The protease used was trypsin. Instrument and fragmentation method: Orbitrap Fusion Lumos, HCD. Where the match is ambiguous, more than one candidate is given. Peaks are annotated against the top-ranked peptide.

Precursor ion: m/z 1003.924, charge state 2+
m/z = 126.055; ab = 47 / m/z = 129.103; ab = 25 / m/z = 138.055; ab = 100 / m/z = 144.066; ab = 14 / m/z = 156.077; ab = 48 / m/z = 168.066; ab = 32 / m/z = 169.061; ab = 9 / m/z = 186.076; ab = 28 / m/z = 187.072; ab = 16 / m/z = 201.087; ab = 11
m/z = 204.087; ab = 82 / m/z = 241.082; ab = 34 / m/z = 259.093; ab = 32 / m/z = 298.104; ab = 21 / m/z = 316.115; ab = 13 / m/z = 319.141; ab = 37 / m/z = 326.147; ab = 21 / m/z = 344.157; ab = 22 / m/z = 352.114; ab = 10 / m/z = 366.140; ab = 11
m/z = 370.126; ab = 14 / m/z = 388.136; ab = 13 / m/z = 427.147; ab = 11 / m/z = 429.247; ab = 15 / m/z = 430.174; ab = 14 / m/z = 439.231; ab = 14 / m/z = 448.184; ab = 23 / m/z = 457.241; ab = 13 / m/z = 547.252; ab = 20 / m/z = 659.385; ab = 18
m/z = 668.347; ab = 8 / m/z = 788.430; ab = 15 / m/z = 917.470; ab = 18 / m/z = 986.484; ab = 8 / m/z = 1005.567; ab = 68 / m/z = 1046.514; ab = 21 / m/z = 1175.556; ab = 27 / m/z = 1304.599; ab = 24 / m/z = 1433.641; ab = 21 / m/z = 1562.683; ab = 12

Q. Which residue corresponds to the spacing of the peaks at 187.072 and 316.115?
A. Gap of 129.043 observed, consistent with residue mass 129.043 for glutamate (E).

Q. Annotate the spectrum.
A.
  659.385 y6
  788.430 y7 +E
  917.470 y8 +E
  1046.514 y9 +E
  1175.556 y10 +E
  1304.599 y11 +E
  1433.641 y12 +E
  1562.683 y13 +E
  187.072 b2 +EG
  316.115 b3 +E
  129.103 y1-H2O
  169.061 b2-H2O
  298.104 b3-H2O
  427.147 b4-H2O
  370.126 int(EEE-H2O)
  388.136 int(EEE)

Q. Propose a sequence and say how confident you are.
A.
  EGEEEEEEEEEGLRGEK, high, 99%